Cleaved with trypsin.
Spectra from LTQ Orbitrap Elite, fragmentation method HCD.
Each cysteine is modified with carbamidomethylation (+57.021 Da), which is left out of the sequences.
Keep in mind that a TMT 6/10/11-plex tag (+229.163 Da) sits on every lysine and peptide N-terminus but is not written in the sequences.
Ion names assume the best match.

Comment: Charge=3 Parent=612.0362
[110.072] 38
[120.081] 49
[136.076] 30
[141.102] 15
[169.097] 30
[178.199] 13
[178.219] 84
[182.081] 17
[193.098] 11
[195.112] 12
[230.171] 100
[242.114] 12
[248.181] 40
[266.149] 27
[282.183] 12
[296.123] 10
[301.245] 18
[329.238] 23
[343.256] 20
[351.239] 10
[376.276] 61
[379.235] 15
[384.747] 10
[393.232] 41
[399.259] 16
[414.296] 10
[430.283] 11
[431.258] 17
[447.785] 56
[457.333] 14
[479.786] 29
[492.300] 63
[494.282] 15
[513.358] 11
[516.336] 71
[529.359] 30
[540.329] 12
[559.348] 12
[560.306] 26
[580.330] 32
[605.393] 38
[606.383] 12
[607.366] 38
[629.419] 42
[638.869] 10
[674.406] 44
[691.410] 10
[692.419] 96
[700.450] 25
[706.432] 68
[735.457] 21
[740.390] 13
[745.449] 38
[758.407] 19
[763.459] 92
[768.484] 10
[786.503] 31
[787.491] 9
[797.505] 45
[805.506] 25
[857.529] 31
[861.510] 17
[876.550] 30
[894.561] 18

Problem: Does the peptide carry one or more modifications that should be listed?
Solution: Yes, the following: oxidation on M12.

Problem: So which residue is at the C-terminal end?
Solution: Lysine, K.

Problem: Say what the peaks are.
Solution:
cleaved tag 230.17
b4 692.42
b5 763.46
y3-CH4SO 516.34
b2 492.30
y1 376.28
y7-CH4SO²⁺ 447.79
y6-CH4SO 797.51
b4-H2O 674.41
y4-CH4SO 629.42
b1 393.23
b5-H2O 745.45
b3 605.39
y3 580.33
imm Y 136.08
b6 876.55
y7²⁺ 479.79
internal-PPA 266.15
a5 735.46
y7-CH4SO 894.56
y6 861.51
y6²⁺ 431.26
y6-CH4SO²⁺ 399.26
internal-AIPP 379.24
internal-AIP 282.18

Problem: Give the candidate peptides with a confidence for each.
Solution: YVISAIPPALGM[Oxidation]K
Reliability: 0.99
Close rivals: none found

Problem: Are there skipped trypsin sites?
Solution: Missed cleavages: none.

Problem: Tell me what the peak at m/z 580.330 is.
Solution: Peak at m/z 580.330, assigned y3: the last 3 residues (GMK), charge 1+.

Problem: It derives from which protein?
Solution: Amine oxidase [flavin-containing] B (Maob, Q8BW75), residues 259 to 271.

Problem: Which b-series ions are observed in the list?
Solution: b1, b2, b3, b4, b5 and b6.